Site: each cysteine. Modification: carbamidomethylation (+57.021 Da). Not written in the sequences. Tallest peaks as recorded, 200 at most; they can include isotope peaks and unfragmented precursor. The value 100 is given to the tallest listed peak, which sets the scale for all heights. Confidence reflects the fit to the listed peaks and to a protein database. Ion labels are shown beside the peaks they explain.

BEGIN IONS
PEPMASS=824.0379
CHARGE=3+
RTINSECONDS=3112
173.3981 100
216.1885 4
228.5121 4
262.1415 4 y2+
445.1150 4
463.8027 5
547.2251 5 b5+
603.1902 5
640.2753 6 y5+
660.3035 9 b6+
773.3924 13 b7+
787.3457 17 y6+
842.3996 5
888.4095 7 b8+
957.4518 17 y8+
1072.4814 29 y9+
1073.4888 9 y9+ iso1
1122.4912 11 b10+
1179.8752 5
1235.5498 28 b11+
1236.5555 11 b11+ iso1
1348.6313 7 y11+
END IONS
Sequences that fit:
- M(ox)GDVQLIDSM(ox)LYDGLFCAFDK - 0.99
Molecular formula: C108H164N24O36S3; Calculated mass: 2469.0902 Da; Mass error: +0.7 ppm; Protein match: Probable acetyl-CoA acetyltransferase (FEAC_16510, A0A0D8FTW0); Protein's organism: Ferrimicrobium acidiphilum

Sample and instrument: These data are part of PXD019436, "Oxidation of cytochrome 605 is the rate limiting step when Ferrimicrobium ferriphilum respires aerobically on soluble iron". organism=Ferrimicrobium acidiphilum DSM 19497. Sample details: run type: fraction series; strain: DSM 19497; material: cells; fraction: basic reverse phase fraction 02. Digestion of the proteins employed trypsin. Acquired on Orbitrap Fusion with HCD.